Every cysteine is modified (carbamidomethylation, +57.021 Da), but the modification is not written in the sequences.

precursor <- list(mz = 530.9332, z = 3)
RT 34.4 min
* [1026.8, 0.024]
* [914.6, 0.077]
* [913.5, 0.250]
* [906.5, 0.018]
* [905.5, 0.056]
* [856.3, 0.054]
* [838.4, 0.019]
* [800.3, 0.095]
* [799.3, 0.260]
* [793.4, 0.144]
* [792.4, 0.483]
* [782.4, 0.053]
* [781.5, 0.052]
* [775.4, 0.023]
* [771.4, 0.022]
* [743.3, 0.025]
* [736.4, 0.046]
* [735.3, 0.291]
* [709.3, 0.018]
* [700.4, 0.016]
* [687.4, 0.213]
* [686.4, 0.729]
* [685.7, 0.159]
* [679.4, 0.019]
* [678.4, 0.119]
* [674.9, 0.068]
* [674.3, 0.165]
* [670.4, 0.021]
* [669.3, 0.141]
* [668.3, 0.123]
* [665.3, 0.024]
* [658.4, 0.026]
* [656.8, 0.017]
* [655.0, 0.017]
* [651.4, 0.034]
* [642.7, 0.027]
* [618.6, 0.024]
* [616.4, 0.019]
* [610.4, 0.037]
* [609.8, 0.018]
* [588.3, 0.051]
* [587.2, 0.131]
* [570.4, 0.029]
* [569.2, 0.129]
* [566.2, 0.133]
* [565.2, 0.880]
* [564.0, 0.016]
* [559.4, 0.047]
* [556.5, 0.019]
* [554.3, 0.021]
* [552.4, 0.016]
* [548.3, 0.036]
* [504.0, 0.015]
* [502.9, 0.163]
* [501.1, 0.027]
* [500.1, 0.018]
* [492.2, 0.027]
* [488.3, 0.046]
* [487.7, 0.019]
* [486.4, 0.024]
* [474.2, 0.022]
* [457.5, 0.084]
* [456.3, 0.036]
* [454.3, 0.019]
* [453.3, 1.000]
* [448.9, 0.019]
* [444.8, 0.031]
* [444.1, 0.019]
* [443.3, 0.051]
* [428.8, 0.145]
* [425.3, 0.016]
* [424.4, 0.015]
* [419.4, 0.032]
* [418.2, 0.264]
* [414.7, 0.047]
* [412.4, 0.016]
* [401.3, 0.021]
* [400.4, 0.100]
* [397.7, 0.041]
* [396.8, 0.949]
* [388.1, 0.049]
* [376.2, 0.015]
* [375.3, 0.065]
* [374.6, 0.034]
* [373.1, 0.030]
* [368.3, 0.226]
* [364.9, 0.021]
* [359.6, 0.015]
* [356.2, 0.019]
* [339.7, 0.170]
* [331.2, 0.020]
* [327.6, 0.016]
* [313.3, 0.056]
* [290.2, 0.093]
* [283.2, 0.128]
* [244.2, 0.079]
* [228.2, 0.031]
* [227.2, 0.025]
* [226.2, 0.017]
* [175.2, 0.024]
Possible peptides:
- DQETLVIGGIM(ox)QDR, 0.99
Modified residues: oxidation on M11 | Calculated monoisotopic mass: 1589.7719 Da | Intensity explained: 83% | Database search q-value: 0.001 | Source protein: General secretion pathway protein D (gspD, Q1D9E0) | Neutral mass: 1589.778 Da
Identified fragments: y1 = 175.2 | b2 = 244.2 | y4++ = 283.2 | y2 = 290.2 | y5++ = 339.7 | y6++ = 368.3 | b3 = 373.1 | y7++ = 396.8 | b7++ = 400.4 | y3 = 418.2 | b8++ = 428.8 | y8++ = 453.3 | b9++ = 457.5 | b4 = 474.2 | y9++ = 502.9 | y10++ = 559.4 | y4 = 565.2 | y4 iso1 = 566.2 | b5-H2O = 569.2 | b5-H2O iso1 = 570.4 | b5 = 587.2 | b5 iso1 = 588.3 | b12++ = 651.4 | b6-H2O = 668.3 | b6-NH3 = 669.3 | b6-NH3 iso1 = 670.4 | y12++ = 674.3 | y5 = 678.4 | y5 iso1 = 679.4 | b6 = 686.4 | b6 iso1 = 687.4 | y6 = 735.3 | y6 iso1 = 736.4 | b7-NH3 = 782.4 | y7 = 792.4 | y7 iso1 = 793.4 | b7 = 799.3 | b7 iso1 = 800.3 | y8 = 905.5 | y8 iso1 = 906.5 | b9 = 913.5 | b9 iso1 = 914.6

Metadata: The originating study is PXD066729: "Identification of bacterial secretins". The protease here was trypsin. Precursors were fragmented using CID; instrument: LTQ Orbitrap Elite. Expect fragment mass errors of up to 0.5 m/z.